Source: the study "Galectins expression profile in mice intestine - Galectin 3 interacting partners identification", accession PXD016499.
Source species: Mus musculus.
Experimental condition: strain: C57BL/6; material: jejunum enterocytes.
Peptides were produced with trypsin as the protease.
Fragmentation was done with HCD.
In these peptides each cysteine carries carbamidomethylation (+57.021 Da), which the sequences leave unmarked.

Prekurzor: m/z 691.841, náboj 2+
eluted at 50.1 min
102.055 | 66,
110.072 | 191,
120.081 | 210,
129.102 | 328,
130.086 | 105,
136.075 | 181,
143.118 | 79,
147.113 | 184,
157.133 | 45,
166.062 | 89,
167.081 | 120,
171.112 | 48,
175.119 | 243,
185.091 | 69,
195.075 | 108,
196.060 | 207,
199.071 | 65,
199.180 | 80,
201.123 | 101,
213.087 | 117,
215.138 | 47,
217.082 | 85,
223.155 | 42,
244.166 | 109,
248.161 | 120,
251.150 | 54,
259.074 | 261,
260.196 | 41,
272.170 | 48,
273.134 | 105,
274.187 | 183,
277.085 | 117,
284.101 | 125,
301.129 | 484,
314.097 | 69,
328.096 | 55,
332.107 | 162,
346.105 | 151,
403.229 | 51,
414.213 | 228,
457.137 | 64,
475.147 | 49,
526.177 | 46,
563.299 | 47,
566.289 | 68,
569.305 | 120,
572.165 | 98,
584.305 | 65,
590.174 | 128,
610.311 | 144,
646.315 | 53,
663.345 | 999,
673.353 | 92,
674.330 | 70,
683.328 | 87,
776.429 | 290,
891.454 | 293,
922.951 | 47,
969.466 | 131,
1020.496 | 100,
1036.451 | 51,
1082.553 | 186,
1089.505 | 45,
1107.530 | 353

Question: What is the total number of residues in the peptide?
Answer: 11 residues.

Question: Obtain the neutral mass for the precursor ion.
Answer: In daltons, 1381.667, from (m/z − 1.00728) × 2.

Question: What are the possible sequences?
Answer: YHLMQFSEVTK (firm, 99%)

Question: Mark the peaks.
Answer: {"immonium E": 102.055, "immonium H": 110.072, "immonium F": 120.081, "y1-H2O": 129.102, "y1-NH3": 130.086, "immonium Y": 136.075, "y1": 147.113, "y2": 248.161, "a2": 273.134, "b2": 301.129, "b3": 414.213, "y5": 563.299, "y10²⁺": 610.311, "precursor-NH3²⁺": 683.328, "y8": 969.466, "b8": 1036.451, "y9": 1082.553}
Probably co-isolated: EM(+15.99)SEDLPYEVR, 2+, precursor 692.31. Ions: y1 175.119, y2 274.187, b2 277.085, y3 403.229, y4 566.289, y5 663.345, y6 776.429, y7 891.454, y8 1020.496, y9 1107.530